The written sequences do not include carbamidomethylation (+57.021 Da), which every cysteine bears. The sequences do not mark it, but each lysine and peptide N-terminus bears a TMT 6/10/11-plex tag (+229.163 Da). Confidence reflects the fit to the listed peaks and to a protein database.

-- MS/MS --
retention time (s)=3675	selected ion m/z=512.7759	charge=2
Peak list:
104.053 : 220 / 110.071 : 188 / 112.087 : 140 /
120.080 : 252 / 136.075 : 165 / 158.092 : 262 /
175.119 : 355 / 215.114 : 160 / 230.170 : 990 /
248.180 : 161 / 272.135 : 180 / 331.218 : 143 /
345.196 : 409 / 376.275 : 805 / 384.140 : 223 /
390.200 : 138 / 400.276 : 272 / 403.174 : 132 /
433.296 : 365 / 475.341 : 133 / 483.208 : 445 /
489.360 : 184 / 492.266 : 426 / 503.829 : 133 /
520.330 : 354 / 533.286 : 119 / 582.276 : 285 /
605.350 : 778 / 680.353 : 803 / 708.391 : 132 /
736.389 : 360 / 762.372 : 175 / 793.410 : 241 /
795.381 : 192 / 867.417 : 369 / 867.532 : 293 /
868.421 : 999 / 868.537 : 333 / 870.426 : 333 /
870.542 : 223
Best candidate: DFLMGGR
How sure: 0.99
PTMs: only the fixed ones
Formula: C42[13C]4H74N11[15N]O12S
Calculated mass: 1023.5374 Da
Intensity explained: 46%
Cleavages seen: 6 of 6
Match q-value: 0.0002
Protein: Sodium-coupled monocarboxylate transporter 1 (SLC5A8, A0ABI7Y6W7)
Position in protein: 44-50
Species: Felis catus
Order taken from the database: none
Fragment matches: 104.05 M immonium, 112.09 R-NH3 immonium, 120.08 F immonium, 158.09 y1-NH3, 175.12 y1, 215.11 y2-NH3, 230.17 intact tag, 272.14 y3-NH3, 345.20 b1, 403.17 y4-NH3, 492.27 b2, 533.29 y5, 605.35 b3, 680.35 y6, 708.39 a4, 736.39 b4, 793.41 b5

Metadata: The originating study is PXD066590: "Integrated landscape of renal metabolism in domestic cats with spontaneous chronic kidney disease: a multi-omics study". Sample organism: Felis catus. Conditions of this sample: material: kidney medulla. Enzyme used for proteolysis: trypsin. MS used: Orbitrap Fusion Lumos.